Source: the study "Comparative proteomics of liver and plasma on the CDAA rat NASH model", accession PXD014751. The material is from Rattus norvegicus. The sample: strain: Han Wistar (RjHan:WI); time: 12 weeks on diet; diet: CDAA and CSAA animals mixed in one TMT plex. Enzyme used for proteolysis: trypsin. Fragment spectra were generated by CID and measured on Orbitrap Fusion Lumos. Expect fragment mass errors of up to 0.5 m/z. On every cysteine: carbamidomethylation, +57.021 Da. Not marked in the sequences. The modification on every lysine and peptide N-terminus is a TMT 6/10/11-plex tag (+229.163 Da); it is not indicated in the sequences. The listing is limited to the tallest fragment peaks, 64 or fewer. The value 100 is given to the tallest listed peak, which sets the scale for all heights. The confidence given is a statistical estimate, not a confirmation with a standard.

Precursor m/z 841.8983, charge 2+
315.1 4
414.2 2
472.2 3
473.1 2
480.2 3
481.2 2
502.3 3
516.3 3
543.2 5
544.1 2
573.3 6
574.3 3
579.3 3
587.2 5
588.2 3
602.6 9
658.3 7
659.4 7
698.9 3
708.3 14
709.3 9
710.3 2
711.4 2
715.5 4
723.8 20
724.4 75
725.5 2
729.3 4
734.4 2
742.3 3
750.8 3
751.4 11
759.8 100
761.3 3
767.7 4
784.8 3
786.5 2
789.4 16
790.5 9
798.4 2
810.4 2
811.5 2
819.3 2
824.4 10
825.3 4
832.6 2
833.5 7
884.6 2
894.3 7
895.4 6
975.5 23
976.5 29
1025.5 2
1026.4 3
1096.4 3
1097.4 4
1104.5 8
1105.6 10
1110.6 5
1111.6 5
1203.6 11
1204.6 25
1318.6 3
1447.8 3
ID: EDIAMWEVNEAF, probability 0.99
Calculated monoisotopic mass: 1681.7861 Da | Error: -2.4 ppm | Share of listed intensity explained: 20% | Cleavages seen: 6 of 11 | Source protein: Acetyl-CoA acetyltransferase, mitochondrial (Acat1, P17764) | Species: Rattus norvegicus | Observed mass: 1681.782 Da
Fragment assignments: 975.5 is b6; 789.4 is b5; 708.3 is y6; 1203.6 is b8; 790.5 is b5 isotope; 1104.5 is b7; 658.3 is b4; 894.3 is y7; 587.2 is b3; 579.3 is y5; 1096.4 is y9; 480.2 is y4; 1025.5 is y8